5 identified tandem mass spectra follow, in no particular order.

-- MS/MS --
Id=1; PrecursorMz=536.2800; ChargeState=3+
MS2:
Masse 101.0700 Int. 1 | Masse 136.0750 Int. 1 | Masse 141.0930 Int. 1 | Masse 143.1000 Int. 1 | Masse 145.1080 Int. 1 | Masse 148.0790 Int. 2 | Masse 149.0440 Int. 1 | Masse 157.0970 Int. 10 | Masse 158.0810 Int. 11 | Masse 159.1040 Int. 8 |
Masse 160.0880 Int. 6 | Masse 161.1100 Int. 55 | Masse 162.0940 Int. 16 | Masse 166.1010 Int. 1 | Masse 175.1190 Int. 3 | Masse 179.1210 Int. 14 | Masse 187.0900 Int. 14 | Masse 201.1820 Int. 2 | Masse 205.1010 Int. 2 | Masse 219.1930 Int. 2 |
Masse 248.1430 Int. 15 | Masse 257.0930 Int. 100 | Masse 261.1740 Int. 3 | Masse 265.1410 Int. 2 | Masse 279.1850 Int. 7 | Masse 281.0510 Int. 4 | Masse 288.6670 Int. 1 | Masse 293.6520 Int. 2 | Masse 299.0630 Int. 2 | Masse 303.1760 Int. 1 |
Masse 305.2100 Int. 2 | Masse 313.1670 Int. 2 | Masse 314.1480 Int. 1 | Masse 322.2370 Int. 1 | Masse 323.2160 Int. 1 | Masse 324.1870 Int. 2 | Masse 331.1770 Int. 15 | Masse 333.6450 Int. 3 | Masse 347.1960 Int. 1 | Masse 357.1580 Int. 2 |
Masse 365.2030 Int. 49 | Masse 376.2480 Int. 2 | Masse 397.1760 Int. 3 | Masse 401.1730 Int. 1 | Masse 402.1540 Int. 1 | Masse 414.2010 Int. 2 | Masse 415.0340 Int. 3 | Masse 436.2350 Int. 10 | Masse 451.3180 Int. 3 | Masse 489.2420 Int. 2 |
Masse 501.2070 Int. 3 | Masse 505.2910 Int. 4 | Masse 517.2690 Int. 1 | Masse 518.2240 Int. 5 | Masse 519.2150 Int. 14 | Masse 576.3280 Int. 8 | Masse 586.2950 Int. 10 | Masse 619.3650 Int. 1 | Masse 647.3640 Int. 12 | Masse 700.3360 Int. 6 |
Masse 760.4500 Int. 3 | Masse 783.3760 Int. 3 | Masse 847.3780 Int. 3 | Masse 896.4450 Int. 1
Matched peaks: 647.3640 b_4, 586.2950 y_5, 576.3280 b_3, 700.3360 y_6, 505.2910 b_2, 760.4500 b_5, 783.3760 y_7-CH4SO, 847.3780 y_7, 175.1190 y_1, 305.2100 whole tag, 293.6520 y_5++, 489.2420 y_4, 376.2480 b_1, 303.1760 y_2, 101.0700 imm Q
Matches:
- (itraq8)-AEAAIM(ox)NPGEQR - fairly confident, 90%
Mods: an iTRAQ 8-plex tag on the N-terminus and oxidation on M6
Elemental formula: C59[13C]7H111N20[15N]O23S
Explained intensity: 13%
Order not shown by the fragments: G9-E10

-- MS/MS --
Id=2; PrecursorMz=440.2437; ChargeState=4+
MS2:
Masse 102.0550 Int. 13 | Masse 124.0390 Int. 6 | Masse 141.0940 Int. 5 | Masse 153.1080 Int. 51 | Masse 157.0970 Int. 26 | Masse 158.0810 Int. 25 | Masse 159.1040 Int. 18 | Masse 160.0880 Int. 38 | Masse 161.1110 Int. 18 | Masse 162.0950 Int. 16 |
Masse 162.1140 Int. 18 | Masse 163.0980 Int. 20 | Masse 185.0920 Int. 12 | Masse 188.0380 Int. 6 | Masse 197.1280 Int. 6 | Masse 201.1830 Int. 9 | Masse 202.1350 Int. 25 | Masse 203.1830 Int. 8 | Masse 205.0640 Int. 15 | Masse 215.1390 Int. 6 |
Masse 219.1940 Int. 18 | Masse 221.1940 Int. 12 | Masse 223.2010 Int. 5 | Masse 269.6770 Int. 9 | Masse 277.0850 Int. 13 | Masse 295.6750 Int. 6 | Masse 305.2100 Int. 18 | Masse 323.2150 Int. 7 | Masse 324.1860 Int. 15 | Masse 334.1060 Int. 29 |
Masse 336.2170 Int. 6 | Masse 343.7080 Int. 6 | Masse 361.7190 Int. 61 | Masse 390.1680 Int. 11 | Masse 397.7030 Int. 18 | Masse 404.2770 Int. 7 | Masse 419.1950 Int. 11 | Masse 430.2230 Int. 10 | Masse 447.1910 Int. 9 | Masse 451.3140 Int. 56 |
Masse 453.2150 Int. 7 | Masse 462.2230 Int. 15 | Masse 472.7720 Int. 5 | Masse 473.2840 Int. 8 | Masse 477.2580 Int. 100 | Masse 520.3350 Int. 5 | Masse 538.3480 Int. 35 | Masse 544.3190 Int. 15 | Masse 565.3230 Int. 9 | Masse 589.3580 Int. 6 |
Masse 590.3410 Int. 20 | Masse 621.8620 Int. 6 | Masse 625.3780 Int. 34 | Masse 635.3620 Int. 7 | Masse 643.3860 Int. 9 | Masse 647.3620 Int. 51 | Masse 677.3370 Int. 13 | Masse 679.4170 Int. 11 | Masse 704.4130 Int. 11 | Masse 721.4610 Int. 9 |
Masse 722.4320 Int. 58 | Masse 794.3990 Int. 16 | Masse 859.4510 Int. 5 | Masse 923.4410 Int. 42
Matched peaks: 477.2580 b_2, 361.7190 y_4++, 722.4320 y_4, 451.3140 y_1, 647.3620 b_4, 923.4410 b_6, 538.3480 y_2, 625.3780 y_3, 334.1060 internal-GM(ox)E, 157.0970 internal-PS-CO, 590.3410 b_3, 305.2100 whole tag, 794.3990 b_5, 205.0640 internal-GM(ox), 102.0550 imm E, 277.0850 internal-M(ox)E, 185.0920 internal-PS, 704.4130 y_4-H2O, 390.1680 internal-M(ox)EI, 447.1910 internal-LGM(ox)E, 269.6770 y_2++, 520.3350 y_2-H2O
Matches:
- (itraq8)-GDLGM(ox)EIPSSK(itraq8) - confident, 99%
Mods: an iTRAQ 8-plex tag on the N-terminus, oxidation on M5 and an iTRAQ 8-plex tag on K11
Elemental formula: C61[13C]14H128N18[15N]2O25S
Explained intensity: 55%
Order not shown by the fragments: G1-D2

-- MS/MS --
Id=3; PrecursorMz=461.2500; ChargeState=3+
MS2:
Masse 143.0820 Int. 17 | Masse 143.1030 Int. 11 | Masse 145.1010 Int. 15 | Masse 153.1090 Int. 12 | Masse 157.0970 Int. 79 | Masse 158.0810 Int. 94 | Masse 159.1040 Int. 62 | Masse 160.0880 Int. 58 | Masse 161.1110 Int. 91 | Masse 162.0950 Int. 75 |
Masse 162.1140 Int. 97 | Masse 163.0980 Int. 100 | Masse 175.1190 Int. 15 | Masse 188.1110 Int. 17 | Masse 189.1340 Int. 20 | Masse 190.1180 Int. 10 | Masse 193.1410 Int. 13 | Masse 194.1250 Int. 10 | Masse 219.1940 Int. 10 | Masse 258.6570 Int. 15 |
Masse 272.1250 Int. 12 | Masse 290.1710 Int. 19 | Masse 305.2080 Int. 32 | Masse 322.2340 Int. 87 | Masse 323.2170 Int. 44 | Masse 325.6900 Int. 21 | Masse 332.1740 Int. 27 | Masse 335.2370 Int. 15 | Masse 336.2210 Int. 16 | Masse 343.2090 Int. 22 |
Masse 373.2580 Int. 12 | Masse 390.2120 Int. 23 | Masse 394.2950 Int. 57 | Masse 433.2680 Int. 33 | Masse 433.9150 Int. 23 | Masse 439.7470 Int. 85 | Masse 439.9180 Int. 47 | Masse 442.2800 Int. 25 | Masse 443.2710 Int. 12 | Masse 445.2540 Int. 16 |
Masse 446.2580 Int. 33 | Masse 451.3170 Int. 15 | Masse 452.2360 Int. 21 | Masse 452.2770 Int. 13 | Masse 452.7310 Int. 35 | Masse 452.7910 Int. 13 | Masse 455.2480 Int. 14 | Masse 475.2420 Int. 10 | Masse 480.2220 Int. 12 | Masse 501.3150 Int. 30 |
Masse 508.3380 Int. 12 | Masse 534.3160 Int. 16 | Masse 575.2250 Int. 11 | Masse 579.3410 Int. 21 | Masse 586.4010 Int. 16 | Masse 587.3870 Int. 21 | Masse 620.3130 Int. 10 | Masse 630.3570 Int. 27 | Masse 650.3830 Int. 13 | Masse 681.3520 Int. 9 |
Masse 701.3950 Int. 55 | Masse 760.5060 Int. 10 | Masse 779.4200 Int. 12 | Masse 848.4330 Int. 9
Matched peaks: 701.3950 y_6, 439.9180 precursor-CH4SO+++, 433.2680 b_1, 501.3150 y_4, 630.3570 y_5, 534.3160 b_2, 175.1190 y_1, 455.2480 precursor-H2O+++, 373.2580 y_3, 475.2420 y_8++, 848.4330 y_7, 681.3520 b_3
Matches:
- (itraq8)-QTM(ox)AEQVVR - fairly confident, 90%
Mods: an iTRAQ 8-plex tag on the N-terminus and oxidation on M3
Elemental formula: C50[13C]7H100N17[15N]O19S
Explained intensity: 15%
Order not shown by the fragments: none

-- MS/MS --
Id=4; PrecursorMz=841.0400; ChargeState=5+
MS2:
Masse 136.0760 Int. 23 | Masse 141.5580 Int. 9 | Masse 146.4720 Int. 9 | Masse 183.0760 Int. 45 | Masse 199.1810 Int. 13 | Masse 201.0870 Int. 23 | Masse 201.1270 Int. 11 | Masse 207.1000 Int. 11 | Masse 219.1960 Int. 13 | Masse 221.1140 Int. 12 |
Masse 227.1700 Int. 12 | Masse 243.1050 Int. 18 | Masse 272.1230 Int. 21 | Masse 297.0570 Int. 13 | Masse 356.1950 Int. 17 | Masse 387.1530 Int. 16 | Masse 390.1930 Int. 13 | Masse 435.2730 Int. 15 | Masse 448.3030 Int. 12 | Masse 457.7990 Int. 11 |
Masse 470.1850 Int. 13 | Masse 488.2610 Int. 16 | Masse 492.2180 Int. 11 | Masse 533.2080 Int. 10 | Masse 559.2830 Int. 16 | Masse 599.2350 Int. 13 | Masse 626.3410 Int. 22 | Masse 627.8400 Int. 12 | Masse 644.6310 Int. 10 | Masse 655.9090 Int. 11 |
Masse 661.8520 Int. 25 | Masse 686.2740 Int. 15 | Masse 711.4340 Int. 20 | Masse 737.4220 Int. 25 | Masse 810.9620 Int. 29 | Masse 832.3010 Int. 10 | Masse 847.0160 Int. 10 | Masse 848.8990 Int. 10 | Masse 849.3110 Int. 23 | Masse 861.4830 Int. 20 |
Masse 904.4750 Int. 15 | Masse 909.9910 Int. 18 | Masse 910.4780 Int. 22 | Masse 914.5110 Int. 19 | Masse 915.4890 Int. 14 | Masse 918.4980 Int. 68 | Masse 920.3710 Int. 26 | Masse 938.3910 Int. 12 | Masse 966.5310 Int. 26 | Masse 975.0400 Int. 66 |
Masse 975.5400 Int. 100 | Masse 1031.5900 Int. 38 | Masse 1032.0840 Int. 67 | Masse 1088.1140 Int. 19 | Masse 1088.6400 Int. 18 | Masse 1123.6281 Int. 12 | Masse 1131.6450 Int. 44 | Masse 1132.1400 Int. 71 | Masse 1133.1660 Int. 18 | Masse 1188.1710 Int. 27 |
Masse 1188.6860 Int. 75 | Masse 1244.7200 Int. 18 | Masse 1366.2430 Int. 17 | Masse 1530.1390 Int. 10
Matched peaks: 975.5400 y_13++ isotope, 1132.1400 y_16++ isotope, 918.4980 y_12++, 1032.0840 y_14++ isotope, 975.0400 y_13++, 183.0760 b_2-H2O, 1131.6450 y_16++, 1031.5900 y_14++, 810.9620 y_10++, 1188.1710 y_17++, 920.3710 b_9-H2O, 966.5310 y_13-NH3++, 737.4220 y_9++, 849.3110 b_8-H2O, 136.0760 imm Y, 201.0870 b_2, 272.1230 b_3, 861.4830 y_11++, 1088.1140 y_15++, 909.9910 y_12-NH3++, 1244.7200 y_18++, 356.1950 internal-INQ, 387.1530 b_4, 686.2740 b_7-H2O, 435.2730 y_3, 470.1850 b_5-H2O, 599.2350 b_6-H2O, 938.3910 b_9
Matches:
- (ac)-SAADTESYAFSADINQLLSLIINTFYSNK(itraq8)EIFLR - fairly confident, 90%
Mods: acetylation on the N-terminus and an iTRAQ 8-plex tag on K29
Elemental formula: C184[13C]7H294N45[15N]O60
Explained intensity: 62%
Order not shown by the fragments: S1-A2, T5-A9, F10-Q16, Y26-I31, F32-R34

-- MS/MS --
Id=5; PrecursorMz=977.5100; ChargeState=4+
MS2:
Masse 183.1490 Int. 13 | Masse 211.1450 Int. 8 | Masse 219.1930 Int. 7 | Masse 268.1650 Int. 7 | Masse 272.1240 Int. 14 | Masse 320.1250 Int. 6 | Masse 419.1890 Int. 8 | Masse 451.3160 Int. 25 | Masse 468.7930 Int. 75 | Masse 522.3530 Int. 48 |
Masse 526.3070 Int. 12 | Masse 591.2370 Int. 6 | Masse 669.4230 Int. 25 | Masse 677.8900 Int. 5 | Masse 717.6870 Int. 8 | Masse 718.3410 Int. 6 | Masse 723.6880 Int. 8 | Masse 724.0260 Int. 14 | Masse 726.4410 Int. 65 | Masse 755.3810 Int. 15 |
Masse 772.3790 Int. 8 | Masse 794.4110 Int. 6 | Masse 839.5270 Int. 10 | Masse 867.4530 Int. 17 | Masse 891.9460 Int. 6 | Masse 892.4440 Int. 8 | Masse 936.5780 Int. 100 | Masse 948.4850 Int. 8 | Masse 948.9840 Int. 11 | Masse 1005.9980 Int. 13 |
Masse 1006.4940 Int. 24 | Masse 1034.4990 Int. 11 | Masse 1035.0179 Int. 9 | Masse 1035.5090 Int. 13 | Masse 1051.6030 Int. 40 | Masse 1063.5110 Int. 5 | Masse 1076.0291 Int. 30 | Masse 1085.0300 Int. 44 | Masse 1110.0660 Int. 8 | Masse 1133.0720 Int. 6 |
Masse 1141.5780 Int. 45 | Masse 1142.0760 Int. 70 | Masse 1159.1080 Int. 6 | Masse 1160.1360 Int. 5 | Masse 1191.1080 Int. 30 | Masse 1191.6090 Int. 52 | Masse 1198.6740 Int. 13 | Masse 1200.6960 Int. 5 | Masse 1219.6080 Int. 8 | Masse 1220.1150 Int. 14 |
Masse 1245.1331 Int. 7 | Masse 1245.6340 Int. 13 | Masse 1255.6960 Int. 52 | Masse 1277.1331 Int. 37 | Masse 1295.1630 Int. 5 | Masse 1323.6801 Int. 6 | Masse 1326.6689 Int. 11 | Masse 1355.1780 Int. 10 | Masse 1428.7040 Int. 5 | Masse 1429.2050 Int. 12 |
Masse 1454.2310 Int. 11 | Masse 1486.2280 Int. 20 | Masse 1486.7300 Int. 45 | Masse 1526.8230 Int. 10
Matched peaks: 936.5780 y_6, 468.7930 y_6++, 1142.0760 b_18++ isotope, 726.4410 y_4, 1255.6960 y_9, 1191.6090 b_19++ isotope, 522.3530 y_2, 1486.7300 b_25++ isotope, 1141.5780 b_18++, 1085.0300 b_17++, 1051.6030 y_7, 1277.1331 b_21++, 1191.1080 b_19++, 1076.0291 b_17-H2O++, 451.3160 y_1, 669.4230 y_3, 1006.4940 b_15++ isotope, 1486.2280 b_25++, 867.4530 b_5, 272.1240 internal-VGD, 1220.1150 b_20++ isotope, 183.1490 internal-LP-CO, 1005.9980 b_15++, 1198.6740 y_8, 526.3070 y_7++, 1429.2050 b_24++ isotope, 1034.4990 b_16++, 1326.6689 b_22++, 948.9840 b_14++ isotope, 1355.1780 b_23++, 839.5270 y_5, 1526.8230 y_12, 892.4440 b_13++ isotope, 1219.6080 b_20++, 419.1890 internal-DVGF, 211.1450 internal-LP, 772.3790 b_10++, 948.4850 b_14++, 268.1650 internal-PLG, 320.1250 internal-GFD, 891.9460 b_13++, 1133.0720 b_18-NH3++, 677.8900 y_10++, 1428.7040 b_24++
Matches:
- (itraq8)-M(ox)SQSLPFM(ox)ERPAALDGTLVGDVGFDPLGFAK(itraq8) - confident, 99%
Mods: an iTRAQ 8-plex tag on the N-terminus, oxidation on M1, oxidation on M8 and an iTRAQ 8-plex tag on K31
Elemental formula: C161[13C]14H276N42[15N]2O52S2
Explained intensity: 87%
Order not shown by the fragments: M1-L5, P6-R10, P11-A13

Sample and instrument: The origin of the sample is Phaeodactylum tricornutum. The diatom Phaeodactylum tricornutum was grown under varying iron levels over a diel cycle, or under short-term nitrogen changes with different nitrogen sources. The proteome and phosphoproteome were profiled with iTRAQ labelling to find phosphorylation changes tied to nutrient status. Digest: trypsin. Acquisition instrument: LTQ Orbitrap Velos.